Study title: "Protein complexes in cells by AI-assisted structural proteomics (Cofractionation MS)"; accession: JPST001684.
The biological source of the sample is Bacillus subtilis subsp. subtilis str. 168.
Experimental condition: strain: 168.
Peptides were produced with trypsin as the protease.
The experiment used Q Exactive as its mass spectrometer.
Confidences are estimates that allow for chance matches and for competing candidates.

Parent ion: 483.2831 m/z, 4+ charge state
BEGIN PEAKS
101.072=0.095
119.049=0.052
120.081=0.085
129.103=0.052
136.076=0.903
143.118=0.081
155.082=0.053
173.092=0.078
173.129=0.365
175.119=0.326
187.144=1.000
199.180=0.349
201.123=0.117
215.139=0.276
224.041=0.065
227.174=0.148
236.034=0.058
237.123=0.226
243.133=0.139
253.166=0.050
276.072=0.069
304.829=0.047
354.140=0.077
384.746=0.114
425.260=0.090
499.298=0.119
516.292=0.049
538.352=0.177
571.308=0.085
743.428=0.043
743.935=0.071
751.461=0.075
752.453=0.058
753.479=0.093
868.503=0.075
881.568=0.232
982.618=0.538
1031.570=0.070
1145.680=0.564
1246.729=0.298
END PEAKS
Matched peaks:
immonium Y: 136.076
int. PG: 155.082
y1: 175.119
int. LT-CO: 187.144
a2: 199.180
int. LT: 215.139
b2: 227.174
int. LE: 243.133
y7++: 384.746
y5: 499.298
b6: 571.308
y14-H2O++: 743.428
y14-H2O++ isotope: 743.935
y7-NH3: 751.461
y8: 881.568
y9: 982.618
y10: 1145.680
y11: 1246.729
Possible peptides: {"ILEASGLTYTIIRPGGLR": "very high, 99%"}
Calculated mass: 1929.1047 Da; Error: -0.8 ppm; Share of listed intensity explained: 71%; Cleavages seen: 9 of 17; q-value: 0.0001; Source protein: Uncharacterized sugar epimerase YhfK (yhfK, O07609); Residues: 139-156; Taxon: Bacillus subtilis; Measured neutral mass: 1929.103 Da; Order taken from the database: E3-G6, I12-R13, P14-L17